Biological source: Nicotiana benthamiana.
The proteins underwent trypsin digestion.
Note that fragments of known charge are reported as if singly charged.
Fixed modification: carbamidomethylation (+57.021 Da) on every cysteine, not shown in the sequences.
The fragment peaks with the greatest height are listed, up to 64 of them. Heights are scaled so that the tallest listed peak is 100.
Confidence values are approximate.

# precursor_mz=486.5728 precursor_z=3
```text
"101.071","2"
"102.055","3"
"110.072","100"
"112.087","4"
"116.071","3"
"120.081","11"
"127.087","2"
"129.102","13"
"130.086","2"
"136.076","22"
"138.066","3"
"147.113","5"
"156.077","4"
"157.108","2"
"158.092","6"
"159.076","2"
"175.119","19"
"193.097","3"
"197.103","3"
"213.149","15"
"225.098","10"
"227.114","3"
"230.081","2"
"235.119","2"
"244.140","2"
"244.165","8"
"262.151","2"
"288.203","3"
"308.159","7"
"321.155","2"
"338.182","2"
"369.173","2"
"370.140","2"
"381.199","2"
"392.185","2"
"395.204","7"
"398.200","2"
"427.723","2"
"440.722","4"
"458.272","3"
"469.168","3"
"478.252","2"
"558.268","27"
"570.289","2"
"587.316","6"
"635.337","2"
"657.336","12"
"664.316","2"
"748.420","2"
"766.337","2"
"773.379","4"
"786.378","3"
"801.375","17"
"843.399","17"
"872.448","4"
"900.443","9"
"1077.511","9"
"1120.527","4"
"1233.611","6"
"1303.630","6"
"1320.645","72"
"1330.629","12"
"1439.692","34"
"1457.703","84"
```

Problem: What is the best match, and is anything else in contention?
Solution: HSRPHGQ[Deamidated]VYGYR (0.99)

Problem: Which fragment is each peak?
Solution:
110.072: imm(H)
112.087: imm(R-NH3)
136.076: imm(Y)
157.108: y(1)-H2O
158.092: y(1)-NH3
175.119: y(1)
197.103: a(2)
225.098: b(2)
235.119: PH internal
244.140: SR internal
308.159: b(5)++
321.155: y(2)-NH3
338.182: y(2)
381.199: b(3)
392.185: b(7)-H2O++
395.204: y(3)
478.252: b(4)
558.268: y(4)
657.336: y(5)
773.379: a(7)
786.378: y(6)
801.375: b(7)
843.399: y(7)
872.448: a(8)
900.443: b(8)
1077.511: y(9)
1120.527: b(10)
1233.611: y(10)
1320.645: y(11)
1457.703: precursor

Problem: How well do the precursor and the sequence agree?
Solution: That is an error of +0.4 ppm, since the calculated m/z is 486.5726.

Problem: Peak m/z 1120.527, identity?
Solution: m/z 1120.527, ion b(10), the first 10 residues (HSRPHGQVYG), charge 1+.

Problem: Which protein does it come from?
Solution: Phospholipase D (LOC104217796, A0A1U7VED3, Nicotiana sylvestris), residues 744 to 755 (shared; other genes: 2).

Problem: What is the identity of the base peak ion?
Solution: m/z 110.072 is labelled imm(H), which refers to the immonium ion of histidine.